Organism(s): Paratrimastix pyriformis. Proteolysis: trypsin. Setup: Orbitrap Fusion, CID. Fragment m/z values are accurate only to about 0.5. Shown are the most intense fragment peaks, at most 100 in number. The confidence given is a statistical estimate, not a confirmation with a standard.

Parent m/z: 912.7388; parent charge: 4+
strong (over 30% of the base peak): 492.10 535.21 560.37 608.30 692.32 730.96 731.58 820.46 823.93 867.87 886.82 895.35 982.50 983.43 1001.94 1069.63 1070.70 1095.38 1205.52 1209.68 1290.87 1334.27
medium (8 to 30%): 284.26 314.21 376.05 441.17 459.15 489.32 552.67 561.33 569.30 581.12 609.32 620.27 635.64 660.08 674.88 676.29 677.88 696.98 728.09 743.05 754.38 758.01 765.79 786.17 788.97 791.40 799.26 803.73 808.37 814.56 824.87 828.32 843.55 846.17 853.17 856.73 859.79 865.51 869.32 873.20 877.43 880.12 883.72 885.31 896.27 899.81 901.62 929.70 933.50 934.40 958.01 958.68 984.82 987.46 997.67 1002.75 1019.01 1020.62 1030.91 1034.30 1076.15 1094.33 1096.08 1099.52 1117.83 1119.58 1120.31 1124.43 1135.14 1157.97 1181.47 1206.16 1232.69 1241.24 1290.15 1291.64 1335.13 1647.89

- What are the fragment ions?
  489.32 y2, 560.37 y3, 982.50 y7, 492.10 y7++, 1069.63 y8, 535.21 y8++, 929.70 y16++, 958.01 y17++, 1001.94 y18++, 820.46 b5, 1232.69 b9, 730.96 b11++, 1034.30 b16++, 1205.52 b20++, 1290.15 b22++, 983.43 y7 isotope

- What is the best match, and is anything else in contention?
  (tmt)-ALEYNPESVDLWSGYLEAAAAVSPPEVAIK(tmt)
Confidence: almost certain, 99%